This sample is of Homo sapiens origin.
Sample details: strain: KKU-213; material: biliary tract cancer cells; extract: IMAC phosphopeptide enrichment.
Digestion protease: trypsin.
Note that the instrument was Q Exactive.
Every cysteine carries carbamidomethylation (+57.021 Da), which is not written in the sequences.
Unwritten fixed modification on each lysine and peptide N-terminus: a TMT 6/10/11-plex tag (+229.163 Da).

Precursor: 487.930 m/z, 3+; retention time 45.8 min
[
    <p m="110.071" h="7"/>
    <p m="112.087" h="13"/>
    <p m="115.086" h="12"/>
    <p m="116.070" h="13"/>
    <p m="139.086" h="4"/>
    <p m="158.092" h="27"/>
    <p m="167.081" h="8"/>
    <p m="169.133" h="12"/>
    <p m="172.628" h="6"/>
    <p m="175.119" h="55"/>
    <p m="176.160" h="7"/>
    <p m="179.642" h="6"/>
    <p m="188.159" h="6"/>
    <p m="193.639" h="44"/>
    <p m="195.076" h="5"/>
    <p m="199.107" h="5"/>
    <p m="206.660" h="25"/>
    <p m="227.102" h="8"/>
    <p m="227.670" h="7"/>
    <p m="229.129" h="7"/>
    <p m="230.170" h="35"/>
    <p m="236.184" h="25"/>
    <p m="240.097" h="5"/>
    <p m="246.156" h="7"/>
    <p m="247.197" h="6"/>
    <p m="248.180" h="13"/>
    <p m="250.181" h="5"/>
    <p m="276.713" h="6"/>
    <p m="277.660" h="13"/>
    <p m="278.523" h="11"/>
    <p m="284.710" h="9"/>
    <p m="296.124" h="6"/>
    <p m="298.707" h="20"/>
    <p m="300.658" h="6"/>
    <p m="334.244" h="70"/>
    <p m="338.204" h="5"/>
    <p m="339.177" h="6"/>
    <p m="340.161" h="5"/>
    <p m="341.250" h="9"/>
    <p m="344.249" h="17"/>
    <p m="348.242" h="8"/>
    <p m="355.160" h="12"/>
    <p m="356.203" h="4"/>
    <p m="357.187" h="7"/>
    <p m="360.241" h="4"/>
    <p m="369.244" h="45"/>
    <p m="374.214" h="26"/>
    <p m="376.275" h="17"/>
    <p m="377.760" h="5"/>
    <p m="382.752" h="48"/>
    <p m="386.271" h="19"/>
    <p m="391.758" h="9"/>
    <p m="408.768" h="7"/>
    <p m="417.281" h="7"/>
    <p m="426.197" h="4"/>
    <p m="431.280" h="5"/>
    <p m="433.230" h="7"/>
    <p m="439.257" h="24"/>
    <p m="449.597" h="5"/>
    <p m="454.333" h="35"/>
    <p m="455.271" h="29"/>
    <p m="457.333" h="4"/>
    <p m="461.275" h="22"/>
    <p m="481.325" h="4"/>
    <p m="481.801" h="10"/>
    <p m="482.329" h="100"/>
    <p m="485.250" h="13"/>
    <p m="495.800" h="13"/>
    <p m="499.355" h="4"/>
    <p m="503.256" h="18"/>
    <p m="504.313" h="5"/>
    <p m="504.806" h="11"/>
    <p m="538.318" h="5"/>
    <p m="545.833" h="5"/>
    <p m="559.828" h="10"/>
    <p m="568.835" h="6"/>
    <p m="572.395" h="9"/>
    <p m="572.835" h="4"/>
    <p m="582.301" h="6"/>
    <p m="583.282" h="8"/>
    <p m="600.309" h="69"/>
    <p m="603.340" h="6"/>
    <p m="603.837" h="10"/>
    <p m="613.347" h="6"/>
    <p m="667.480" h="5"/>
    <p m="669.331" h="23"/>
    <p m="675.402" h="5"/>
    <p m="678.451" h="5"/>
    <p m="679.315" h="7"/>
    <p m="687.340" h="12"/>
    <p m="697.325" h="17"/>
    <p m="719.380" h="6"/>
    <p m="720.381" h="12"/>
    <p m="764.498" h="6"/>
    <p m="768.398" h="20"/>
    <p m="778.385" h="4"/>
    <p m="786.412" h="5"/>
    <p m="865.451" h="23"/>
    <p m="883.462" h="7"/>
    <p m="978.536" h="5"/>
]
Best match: RIPVS[Phospho]PEQAR
Confidence: 0.99
Alternative assignments: none
Modifications: phosphorylation on S5; Formula: C57[13C]4H106N18[15N]O20P; Theoretical neutral mass: 1460.7704 Da; Share of listed intensity explained: 52%; Source protein: Actin-related protein 8 (ACTR8, Q9H981); Protein positions: 128-137; Species: Homo sapiens; Neutral mass: 1460.768 Da; Order not fixed by the main ion series: none
Peak annotations: Imm-R-NH3 = 112.087; y1-NH3 = 158.092; y1 = 175.119; b1(2+) = 193.639; internal PE-CO = 199.107; internal PE = 227.102; y2-NH3 = 229.129; cleaved tag = 230.170; y2 = 246.156; b2(2+) = 250.181; b3(2+) = 298.707; y5(2+) = 300.658; b4(2+) = 348.242; internal PEQ = 355.160; y3-H2O = 356.203; y3-NH3 = 357.187; y3 = 374.214; b5-H3PO4(2+) = 382.752; b1 = 386.271; internal PEQA = 426.197; b6-H3PO4(2+) = 431.280; y8-H3PO4(2+) = 433.230; p-H3PO4(3+) = 455.271; b2-NH3 = 482.329; y4-H2O = 485.250; b7-H3PO4(2+) = 495.800; b2 = 499.355; y4 = 503.256; b8-H3PO4(2+) = 559.828; y5-H2O = 582.301; y5-NH3 = 583.282; y5 = 600.309; y6-H3PO4 = 669.331; b4-NH3 = 678.451; b5-H3PO4 = 764.498; y7-H3PO4 = 768.398; y8-H3PO4 = 865.451; y9-H3PO4 = 978.536